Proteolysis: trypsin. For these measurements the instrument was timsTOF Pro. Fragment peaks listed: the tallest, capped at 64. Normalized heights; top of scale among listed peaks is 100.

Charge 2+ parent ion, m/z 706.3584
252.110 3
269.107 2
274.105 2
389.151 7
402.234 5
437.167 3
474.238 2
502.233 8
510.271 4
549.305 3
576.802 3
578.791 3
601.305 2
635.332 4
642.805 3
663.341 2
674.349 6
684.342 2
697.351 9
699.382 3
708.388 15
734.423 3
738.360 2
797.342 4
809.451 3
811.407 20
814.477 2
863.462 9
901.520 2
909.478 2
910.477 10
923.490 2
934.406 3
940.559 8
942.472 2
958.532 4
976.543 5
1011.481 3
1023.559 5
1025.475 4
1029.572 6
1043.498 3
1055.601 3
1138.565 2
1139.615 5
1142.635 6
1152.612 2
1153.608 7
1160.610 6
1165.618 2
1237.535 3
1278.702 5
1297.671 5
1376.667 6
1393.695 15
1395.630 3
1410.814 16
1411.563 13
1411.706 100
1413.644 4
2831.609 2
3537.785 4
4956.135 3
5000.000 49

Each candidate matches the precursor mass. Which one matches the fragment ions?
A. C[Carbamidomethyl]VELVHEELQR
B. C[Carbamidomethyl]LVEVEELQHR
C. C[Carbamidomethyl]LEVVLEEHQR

C[Carbamidomethyl]VELVHEELQR, choice A. The matched b and y ions number 10 for A, 5 for B and 5 for C.

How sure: high
Labelled peaks: b3 at 389.15 | a4 at 474.24 | b4 at 502.23 | y9^2+ at 576.80 | b5 at 601.31 | y5 at 674.35 | p-H2O^2+ at 697.35 | b6 at 738.36 | y6 at 811.41 | y7 at 910.48 | y8 at 1023.56 | y9 at 1152.61 | p at 1411.71